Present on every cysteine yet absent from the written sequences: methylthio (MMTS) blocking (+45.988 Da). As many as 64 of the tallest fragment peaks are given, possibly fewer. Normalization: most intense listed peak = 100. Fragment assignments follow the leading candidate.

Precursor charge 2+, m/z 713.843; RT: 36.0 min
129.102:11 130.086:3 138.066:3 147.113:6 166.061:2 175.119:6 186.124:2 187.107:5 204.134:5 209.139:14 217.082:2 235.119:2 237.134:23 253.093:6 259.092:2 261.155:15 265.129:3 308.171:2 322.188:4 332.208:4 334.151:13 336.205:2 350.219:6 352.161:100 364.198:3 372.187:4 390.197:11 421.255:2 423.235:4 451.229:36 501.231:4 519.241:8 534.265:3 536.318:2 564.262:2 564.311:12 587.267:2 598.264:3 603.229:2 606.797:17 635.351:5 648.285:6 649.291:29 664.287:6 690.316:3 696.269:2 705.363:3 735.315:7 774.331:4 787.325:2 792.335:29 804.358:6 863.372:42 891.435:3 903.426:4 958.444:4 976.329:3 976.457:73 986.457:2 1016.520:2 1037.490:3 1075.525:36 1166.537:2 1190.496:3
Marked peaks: 147.113: y1 | 204.134: y2 | 261.155: y3 | 390.197: y4 | 519.241: y5 | 648.285: y6 | 735.315: y7 | 792.335: y8 | 863.372: y9 | 976.457: y10 | 1075.525: y11 | 606.797: y12++ | 352.161: b3 | 451.229: b4 | 564.311: b5 | 635.351: b6 | 1037.490: b10 | 1166.537: b11 | 129.102: y1-H2O | 130.086: y1-NH3 | 186.124: y2-H2O | 372.187: y4-H2O | 501.231: y5-H2O | 774.331: y8-H2O | 958.444: y10-H2O | 334.151: b3-H2O | 187.107: a2 | 423.235: a4 | 536.318: a5 | 209.139: int. VH-CO | 217.082: int. SE | 237.134: int. VH | 259.092: int. EE | 336.205: int. VHV | 350.219: int. HVI | 421.255: int. HVIA
Peptide: DVHVIAGSEEEGGK
Conf.: 99%
Modified residues: none; Chemical formula: C59H95N17O24; Calculated mass: 1425.6736 Da; Explained intensity: 82%; Bonds covered: 12 of 13; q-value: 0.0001; Neutral mass: 1425.671 Da

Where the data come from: Source species: Marchantia polymorpha. The digesting enzyme was trypsin. The fragmentation method was HCD, and the measurements were made on Orbitrap Exploris 480.